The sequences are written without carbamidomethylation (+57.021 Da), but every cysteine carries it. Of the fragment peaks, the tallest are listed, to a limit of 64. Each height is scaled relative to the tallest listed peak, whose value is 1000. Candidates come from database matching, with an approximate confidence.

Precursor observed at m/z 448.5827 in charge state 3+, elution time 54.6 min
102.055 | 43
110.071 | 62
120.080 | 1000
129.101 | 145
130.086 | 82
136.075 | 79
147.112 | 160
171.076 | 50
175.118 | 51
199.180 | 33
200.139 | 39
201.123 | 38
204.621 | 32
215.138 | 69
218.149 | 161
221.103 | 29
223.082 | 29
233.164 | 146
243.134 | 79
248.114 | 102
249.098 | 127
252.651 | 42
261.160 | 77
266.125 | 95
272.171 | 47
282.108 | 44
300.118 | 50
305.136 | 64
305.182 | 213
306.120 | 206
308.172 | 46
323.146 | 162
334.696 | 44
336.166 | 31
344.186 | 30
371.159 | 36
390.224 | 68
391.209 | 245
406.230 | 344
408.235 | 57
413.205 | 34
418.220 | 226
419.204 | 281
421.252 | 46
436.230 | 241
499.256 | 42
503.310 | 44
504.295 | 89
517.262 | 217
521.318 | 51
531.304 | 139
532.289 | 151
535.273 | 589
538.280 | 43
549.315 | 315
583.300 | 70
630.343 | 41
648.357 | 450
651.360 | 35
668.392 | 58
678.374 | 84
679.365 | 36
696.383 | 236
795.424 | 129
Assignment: QHGLIFLETSAK
Certainty: 0.99
Modifications: none
Formula: C61H98N16O18
Theoretical neutral mass: 1342.7245 Da
Mass error: +1.3 ppm
Backbone bonds with an ion: 10 of 11
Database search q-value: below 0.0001
Protein's organism: Toxoplasma gondii
Observed mass: 1342.726 Da
Fragment assignments: 147.112 y1, 218.149 y2, 305.182 y3, 406.230 y4, 535.273 y5, 648.357 y6, 795.424 y7, 266.125 b2, 323.146 b3, 436.230 b4, 549.315 b5, 696.383 b6, 129.101 y1-H2O, 130.086 y1-NH3, 200.139 y2-H2O, 201.123 y2-NH3, 517.262 y5-H2O, 630.343 y6-H2O, 248.114 b2-H2O, 249.098 b2-NH3, 305.136 b3-H2O, 306.120 b3-NH3, 418.220 b4-H2O, 419.204 b4-NH3, 531.304 b5-H2O, 532.289 b5-NH3, 678.374 b6-H2O, 408.235 a4, 521.318 a5, 668.392 a6, 215.138 int LE-CO, 233.164 int IF-CO, 243.134 int LE, 261.160 int IF, 308.172 int HGL, 421.252 int HGLI, 102.055 E immonium, 110.071 H immonium, 120.080 F immonium

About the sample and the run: Organism: Toxoplasma gondii ME49. The proteins had been digested by trypsin. Spectra from Orbitrap Eclipse.